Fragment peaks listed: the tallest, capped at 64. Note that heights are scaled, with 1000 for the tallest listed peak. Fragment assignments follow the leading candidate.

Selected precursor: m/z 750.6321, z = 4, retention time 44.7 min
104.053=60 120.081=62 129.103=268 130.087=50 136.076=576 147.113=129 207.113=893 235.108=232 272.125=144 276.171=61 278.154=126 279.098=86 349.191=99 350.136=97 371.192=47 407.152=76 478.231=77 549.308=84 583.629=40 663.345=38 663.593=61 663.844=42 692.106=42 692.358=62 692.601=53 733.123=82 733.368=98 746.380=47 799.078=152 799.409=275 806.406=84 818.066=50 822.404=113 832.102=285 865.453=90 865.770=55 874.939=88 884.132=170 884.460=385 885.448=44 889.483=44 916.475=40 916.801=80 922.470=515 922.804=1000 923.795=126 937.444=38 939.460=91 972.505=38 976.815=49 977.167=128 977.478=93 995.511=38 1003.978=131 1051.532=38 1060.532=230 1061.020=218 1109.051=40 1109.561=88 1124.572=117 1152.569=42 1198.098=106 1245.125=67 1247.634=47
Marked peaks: y1 (147.113), y2 (278.154), y3 (349.191), y5 (549.308), y8 (822.404), y9 (937.444), y14²⁺ (806.406), y15²⁺ (874.939), y15³⁺ (583.629), y16²⁺ (939.460), y17²⁺ (1003.978), y18²⁺ (1060.532), y19²⁺ (1124.572), y20²⁺ (1198.098), y20³⁺ (799.078), y21²⁺ (1247.634), y21³⁺ (832.102), y23³⁺ (884.132), y23⁴⁺ (663.345), y24³⁺ (922.470), y24⁴⁺ (692.106), y25³⁺ (976.815), b2 (235.108), b3 (350.136), b4 (407.152), y1-H2O (129.103), y1-NH3 (130.087), b15-NH3²⁺ (885.448), a2 (207.113), precursor-NH3⁴⁺ (746.380), internal-DGV (272.125), internal-FK (276.171), internal-YD (279.098), internal-DGVV (371.192), immonium M (104.053), immonium F (120.081), immonium Y (136.076), y23⁴⁺ 13C (663.593), y23⁴⁺ 13C2 (663.844), y24⁴⁺ 13C (692.358), y20³⁺ 13C (799.409), y23³⁺ 13C (884.460), y24³⁺ 13C (922.804)
Peptide candidates:
#1 AYDGVVFKLEEHIERLYDSADSIAMK | 50%
#2 AYDGVVFKLEEHIERLYDSADSLAMK | 50%
Leucine and isoleucine cannot be told apart here.
Neutral mass: 2998.499 Da

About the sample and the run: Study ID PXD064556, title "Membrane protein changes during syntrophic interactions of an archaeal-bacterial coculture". The study's record names Nitratidesulfovibrio vulgaris str. Hildenborough and Methanococcus maripaludis S2. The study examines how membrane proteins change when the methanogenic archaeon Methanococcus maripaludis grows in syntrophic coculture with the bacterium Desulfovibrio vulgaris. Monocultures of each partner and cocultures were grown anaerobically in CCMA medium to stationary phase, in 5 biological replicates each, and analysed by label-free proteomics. The sample: treatment: monoculture; material: whole cells; medium: CCMA medium, anaerobic, 37 °C; time: stationary phase. The digesting enzyme was trypsin. Acquired on Orbitrap Exploris 480 with HCD.